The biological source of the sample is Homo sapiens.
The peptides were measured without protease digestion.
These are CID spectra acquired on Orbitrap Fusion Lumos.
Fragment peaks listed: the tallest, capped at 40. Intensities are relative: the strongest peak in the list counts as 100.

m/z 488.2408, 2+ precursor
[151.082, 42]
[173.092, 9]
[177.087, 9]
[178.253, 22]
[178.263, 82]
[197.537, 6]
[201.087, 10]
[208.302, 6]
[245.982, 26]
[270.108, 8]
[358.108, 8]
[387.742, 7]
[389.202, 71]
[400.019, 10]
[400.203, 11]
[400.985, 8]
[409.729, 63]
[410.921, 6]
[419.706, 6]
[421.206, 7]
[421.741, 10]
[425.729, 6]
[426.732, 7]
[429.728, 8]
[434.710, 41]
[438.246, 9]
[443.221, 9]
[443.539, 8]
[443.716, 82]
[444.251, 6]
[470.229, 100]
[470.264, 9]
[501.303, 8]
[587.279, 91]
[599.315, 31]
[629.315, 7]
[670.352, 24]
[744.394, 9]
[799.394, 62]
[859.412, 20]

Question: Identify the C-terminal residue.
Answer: Alanine, symbol A.

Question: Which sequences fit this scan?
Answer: REALEAESA [0.99]

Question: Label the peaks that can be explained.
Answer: y_2 +SA (177.087); b_5 (599.315); b_6 +A (670.352); b_7 +E (799.394); b_7^2 (400.203); b_8^2 +S (443.716); b_8-18^2 (434.710)

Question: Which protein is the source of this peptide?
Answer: Plectin (PLEC, Q15149), residues 3811 to 3819.

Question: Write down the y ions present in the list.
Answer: y2.